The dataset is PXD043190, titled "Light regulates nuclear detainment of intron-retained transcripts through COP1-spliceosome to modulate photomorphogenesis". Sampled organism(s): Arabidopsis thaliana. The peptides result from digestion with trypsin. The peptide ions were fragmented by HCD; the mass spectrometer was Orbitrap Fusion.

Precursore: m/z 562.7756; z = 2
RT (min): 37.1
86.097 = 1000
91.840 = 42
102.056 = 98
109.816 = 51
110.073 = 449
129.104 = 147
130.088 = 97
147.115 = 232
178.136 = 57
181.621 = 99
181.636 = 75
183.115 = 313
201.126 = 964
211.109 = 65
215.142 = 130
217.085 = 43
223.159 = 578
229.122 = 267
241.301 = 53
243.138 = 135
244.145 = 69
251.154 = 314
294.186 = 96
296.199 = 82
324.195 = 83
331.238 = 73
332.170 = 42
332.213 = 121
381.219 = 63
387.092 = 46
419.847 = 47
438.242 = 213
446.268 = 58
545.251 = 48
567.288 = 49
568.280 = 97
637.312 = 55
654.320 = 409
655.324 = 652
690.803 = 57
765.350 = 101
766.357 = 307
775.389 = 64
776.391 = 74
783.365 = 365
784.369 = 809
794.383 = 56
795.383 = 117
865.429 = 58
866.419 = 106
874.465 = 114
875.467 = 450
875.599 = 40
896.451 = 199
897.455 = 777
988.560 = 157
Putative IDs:
- EVIESEGSFK, 99%
Molecular formula: C49H77N11O19; Monoisotopic mass: 1123.5397 Da; Precursor mass error: -2.7 ppm; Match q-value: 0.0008; Precursor neutral mass: 1123.537 Da; Residues the ladder does not order: E1-V2
Fragment assignments: 86.10 imm L/I | 201.13 a2 | 654.32 y6 | 783.37 y7 | 229.12 b2 | 147.12 y1 | 438.24 y4 | 896.45 y8 | 129.10 y1-H2O | 765.35 y7-H2O | 102.06 a1 | 130.09 y1-NH3 | 294.19 y2 | 324.20 b3-H2O | 211.11 b2-H2O | 381.22 y3 | 567.29 y5
Likely also present: HIVVDDDALK, 2+, precursor 562.80. Ions: 251.15 b2 | 331.24 y3 | 446.27 y4 | 794.38 b7 | 874.47 y8